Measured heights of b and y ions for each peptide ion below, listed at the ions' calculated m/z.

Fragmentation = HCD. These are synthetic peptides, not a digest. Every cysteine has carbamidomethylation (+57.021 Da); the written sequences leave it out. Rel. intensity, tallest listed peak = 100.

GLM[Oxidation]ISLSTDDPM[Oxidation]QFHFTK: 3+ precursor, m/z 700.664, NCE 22
147.113 ... 2 <y_1>
171.113 ... 12 <b_2>
248.160 ... 2 <y_2>
318.148 ... 56 <b_3>
395.229 ... 3 <y_3>
431.232 ... 12 <b_4>
518.264 ... 13 <b_5>
526.255 ... 20 <y_8^2+>
532.288 ... 3 <y_4>
583.769 ... 4 <y_9^2+>
631.348 ... 5 <b_6>
641.282 ... 6 <y_10^2+>
691.806 ... 14 <y_11^2+>
718.380 ... 3 <b_7>
735.322 ... 50 <y_12^2+>
791.864 ... 40 <y_13^2+>
807.415 ... 1 <y_6>
835.380 ... 100 <y_14^2+>
891.922 ... 63 <y_15^2+>
934.455 ... 2 <b_9>
965.440 ... 26 <y_16^2+>
1049.482 ... 1 <b_10>
1051.503 ... 8 <y_8>
1166.530 ... 2 <y_9>

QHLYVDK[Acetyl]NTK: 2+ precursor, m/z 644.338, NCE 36
147.113 ... 33 <y_1>
248.160 ... 38 <y_2>
266.125 ... 52 <b_2>
379.209 ... 30 <b_3>
532.309 ... 69 <y_4>
580.309 ... 6 <y_9^2+>
647.336 ... 61 <y_5>
746.404 ... 57 <y_6>
756.367 ... 5 <b_6>
909.468 ... 100 <y_7>
1022.552 ... 72 <y_8>

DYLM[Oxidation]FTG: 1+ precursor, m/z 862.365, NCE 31
177.087 ... 2 <y_2>
279.098 ... 77 <b_2>
324.155 ... 5 <y_3>
392.182 ... 100 <b_3>
471.191 ... 8 <y_4>
539.217 ... 33 <b_4>
686.285 ... 2 <b_5>
787.333 ... 1 <b_6>

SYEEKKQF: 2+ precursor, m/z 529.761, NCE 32
166.086 ... 32 <y_1>
251.103 ... 64 <b_2>
294.145 ... 18 <y_2>
422.240 ... 32 <y_3>
447.222 ... 23 <b_7^2+>
486.245 ... 59 <y_7^2+>
550.335 ... 27 <y_4>
679.377 ... 50 <y_5>
808.420 ... 100 <y_6>

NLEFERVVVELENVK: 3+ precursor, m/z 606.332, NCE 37
147.113 ... 68 <y_1>
228.134 ... 56 <b_2>
246.181 ... 38 <y_2>
357.177 ... 41 <b_3>
360.224 ... 48 <y_3>
489.267 ... 25 <y_4>
592.854 ... 13 <y_10^2+>
602.351 ... 45 <y_5>
657.375 ... 15 <y_11^2+>
730.909 ... 82 <y_12^2+>
731.393 ... 100 <y_6>
786.407 ... 26 <b_13^2+>
789.389 ... 19 <b_6>
795.430 ... 99 <y_13^2+>
830.462 ... 48 <y_7>
851.972 ... 11 <y_14^2+>
888.457 ... 20 <b_7>
929.530 ... 17 <y_8>
987.526 ... 13 <b_8>
1028.599 ... 6 <y_9>
1215.637 ... 17 <b_10>

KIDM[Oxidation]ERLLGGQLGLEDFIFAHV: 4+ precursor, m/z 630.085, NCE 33
118.086 ... 7 <y_1>
242.186 ... 2 <b_2>
255.145 ... 47 <y_2>
293.671 ... 3 <y_5^2+>
326.182 ... 21 <y_3>
357.213 ... 4 <b_3>
367.205 ... 2 <y_6^2+>
419.892 ... 1 <b_11^3+>
451.742 ... 1 <b_7^2+>
473.251 ... 52 <y_4>
476.594 ... 2 <b_13^3+>
508.284 ... 5 <b_8^2+>
536.795 ... 5 <b_9^2+>
557.303 ... 2 <b_15^3+>
565.305 ... 12 <b_10^2+>
586.335 ... 31 <y_5>
629.335 ... 100 <b_11^2+>
630.835 ... 26 <y_11^2+>
685.877 ... 19 <b_12^2+>
714.387 ... 99 <b_13^2+>
733.403 ... 16 <y_6>
770.929 ... 27 <b_14^2+>
835.451 ... 7 <b_15^2+>
848.430 ... 27 <y_7>
892.964 ... 29 <b_16^2+>
966.498 ... 4 <b_17^2+>
977.473 ... 14 <y_8>
1015.560 ... 2 <b_8>
1072.582 ... 3 <b_9>
1090.557 ... 2 <y_9>
1147.578 ... 3 <y_10>
1257.662 ... 1 <b_11>